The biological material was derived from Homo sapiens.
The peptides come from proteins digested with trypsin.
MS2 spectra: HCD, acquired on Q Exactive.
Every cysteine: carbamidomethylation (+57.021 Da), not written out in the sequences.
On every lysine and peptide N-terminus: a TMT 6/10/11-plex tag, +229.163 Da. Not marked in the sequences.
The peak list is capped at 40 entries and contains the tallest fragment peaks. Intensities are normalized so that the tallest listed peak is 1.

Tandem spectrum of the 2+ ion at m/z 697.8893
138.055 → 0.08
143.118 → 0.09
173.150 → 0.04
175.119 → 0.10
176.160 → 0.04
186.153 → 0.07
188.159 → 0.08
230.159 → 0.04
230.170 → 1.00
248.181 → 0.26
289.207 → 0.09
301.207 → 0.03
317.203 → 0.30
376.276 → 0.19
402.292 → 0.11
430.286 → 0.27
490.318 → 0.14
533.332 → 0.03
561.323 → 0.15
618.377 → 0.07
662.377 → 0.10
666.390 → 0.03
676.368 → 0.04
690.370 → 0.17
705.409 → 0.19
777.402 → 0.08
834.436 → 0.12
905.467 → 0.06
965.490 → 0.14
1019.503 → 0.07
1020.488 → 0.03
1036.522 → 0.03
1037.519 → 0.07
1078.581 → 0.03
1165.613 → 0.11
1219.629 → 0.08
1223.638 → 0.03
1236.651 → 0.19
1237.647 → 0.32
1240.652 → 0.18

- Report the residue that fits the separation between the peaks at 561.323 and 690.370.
  For a gap of 129.047, the match is glutamate (E), with residue mass 129.043.

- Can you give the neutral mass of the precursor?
  In daltons, 1393.764, from (m/z − 1.00728) × 2.

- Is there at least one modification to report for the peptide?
  No modification to report.

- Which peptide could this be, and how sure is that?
  SLMESGANK
Assignment confidence: confident

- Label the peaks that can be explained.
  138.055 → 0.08 [unassigned]
143.118 → 0.09 [unassigned]
173.150 → 0.04 [unassigned]
175.119 → 0.10 [unassigned]
176.160 → 0.04 [unassigned]
186.153 → 0.07 [unassigned]
188.159 → 0.08 [unassigned]
230.159 → 0.04 [unassigned]
230.170 → 1.00 [cleaved tag]
248.181 → 0.26 [unassigned]
289.207 → 0.09 [a(1)]
301.207 → 0.03 [unassigned]
317.203 → 0.30 [b(1)]
376.276 → 0.19 [y(1)]
402.292 → 0.11 [a(2)]
430.286 → 0.27 [b(2)]
490.318 → 0.14 [y(2)]
533.332 → 0.03 [a(3)]
561.323 → 0.15 [b(3)]
618.377 → 0.07 [y(4)]
662.377 → 0.10 [a(4)]
666.390 → 0.03 [unassigned]
676.368 → 0.04 [unassigned]
690.370 → 0.17 [b(4)]
705.409 → 0.19 [y(5)]
777.402 → 0.08 [b(5)]
834.436 → 0.12 [unassigned]
905.467 → 0.06 [b(7)]
965.490 → 0.14 [y(7)]
1019.503 → 0.07 [b(8)]
1020.488 → 0.03 [unassigned]
1036.522 → 0.03 [unassigned]
1037.519 → 0.07 [unassigned]
1078.581 → 0.03 [y(8)]
1165.613 → 0.11 [unassigned]
1219.629 → 0.08 [unassigned]
1223.638 → 0.03 [unassigned]
1236.651 → 0.19 [unassigned]
1237.647 → 0.32 [unassigned]
1240.652 → 0.18 [unassigned]

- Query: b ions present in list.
  b1, b2, b3, b4, b5, b7 and b8.

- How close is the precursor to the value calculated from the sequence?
  The calculated m/z is 697.8893, so the error is 0.0 ppm.

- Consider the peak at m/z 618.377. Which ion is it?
  m/z 618.377 is identified as y(4), representing the last 4 residues (GANK), charge 1+.